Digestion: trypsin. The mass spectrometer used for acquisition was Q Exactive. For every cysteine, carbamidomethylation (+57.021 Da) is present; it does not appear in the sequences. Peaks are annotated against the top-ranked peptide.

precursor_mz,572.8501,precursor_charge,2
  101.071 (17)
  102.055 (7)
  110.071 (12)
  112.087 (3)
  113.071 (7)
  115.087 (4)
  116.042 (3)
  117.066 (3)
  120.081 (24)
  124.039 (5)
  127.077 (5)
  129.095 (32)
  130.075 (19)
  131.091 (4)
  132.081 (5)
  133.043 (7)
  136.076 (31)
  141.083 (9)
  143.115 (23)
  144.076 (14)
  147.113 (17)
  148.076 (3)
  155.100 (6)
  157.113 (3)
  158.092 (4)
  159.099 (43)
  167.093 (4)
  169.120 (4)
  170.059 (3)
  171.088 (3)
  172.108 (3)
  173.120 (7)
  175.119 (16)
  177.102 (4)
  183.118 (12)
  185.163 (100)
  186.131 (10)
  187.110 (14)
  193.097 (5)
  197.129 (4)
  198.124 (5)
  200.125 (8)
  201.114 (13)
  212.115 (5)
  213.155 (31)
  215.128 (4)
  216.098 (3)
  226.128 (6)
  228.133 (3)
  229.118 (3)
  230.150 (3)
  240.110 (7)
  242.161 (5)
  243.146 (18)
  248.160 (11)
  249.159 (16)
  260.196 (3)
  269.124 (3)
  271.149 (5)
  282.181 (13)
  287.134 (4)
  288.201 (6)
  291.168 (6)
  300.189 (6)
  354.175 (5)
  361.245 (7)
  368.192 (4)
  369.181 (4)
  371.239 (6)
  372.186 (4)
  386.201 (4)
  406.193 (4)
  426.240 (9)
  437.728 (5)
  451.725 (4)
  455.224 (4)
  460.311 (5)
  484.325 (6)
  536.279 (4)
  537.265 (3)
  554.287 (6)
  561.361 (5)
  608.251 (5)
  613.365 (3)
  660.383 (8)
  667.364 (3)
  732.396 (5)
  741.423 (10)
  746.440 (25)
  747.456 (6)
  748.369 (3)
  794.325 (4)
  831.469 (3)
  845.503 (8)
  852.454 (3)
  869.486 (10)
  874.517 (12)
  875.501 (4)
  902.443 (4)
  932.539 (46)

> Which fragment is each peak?
y1 147.113, y2 248.160, y3 361.245, y4 460.311, y5 561.361, y7 746.440, y8 845.503, y9 932.539, b3 300.189, y2-H2O 230.150, b3-H2O 282.181, a2 185.163, internal GQT-H2O 269.124, internal GQT 287.134, internal SVGQ 372.186, internal VGQT 386.201, imm(Q) 101.071

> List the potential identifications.
VISVGQTVITK 0.99

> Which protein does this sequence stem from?
Lysine-specific demethylase 4C (KDM4C, Q9H3R0), residues 878 to 888.

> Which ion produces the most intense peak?
m/z 185.163 is assigned as a2, that is, the first 2 residues (VI), charge 1+, minus CO.

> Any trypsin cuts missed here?
There are none.